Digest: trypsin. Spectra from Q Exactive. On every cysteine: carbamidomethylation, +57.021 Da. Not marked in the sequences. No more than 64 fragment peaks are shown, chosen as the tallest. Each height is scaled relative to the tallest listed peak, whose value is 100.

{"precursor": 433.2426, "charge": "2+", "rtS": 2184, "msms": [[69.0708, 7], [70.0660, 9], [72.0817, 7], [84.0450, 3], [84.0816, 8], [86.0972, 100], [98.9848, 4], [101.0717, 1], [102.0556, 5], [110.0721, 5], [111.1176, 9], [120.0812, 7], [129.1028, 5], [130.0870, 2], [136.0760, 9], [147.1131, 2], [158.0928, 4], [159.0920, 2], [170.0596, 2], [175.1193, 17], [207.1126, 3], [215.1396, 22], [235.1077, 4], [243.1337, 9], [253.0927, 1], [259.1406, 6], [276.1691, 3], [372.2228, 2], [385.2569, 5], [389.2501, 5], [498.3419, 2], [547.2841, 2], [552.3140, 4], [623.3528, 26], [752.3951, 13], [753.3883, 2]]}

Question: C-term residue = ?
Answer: It is arginine (R).

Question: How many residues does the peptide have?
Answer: 7 residues long.

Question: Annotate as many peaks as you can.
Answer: 175.1193 y1+ | 276.1691 y2+ | 389.2501 y3+ | 552.3140 y4+ | 623.3528 y5+ | 752.3951 y6+ | 243.1337 b2+ | 158.0928 y1-NH3+ | 259.1406 y2-NH3+ | 372.2228 y3-NH3+ | 215.1396 a2+ | 207.1126 int(AY-CO) | 235.1077 int(AY) | 84.0450 immonium E-H2O | 86.0972 immonium L/I | 102.0556 immonium E | 136.0760 immonium Y

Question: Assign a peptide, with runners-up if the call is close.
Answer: {"IEAYITR": "99%"}

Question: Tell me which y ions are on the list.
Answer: y1, y2, y3, y4, y5 and y6.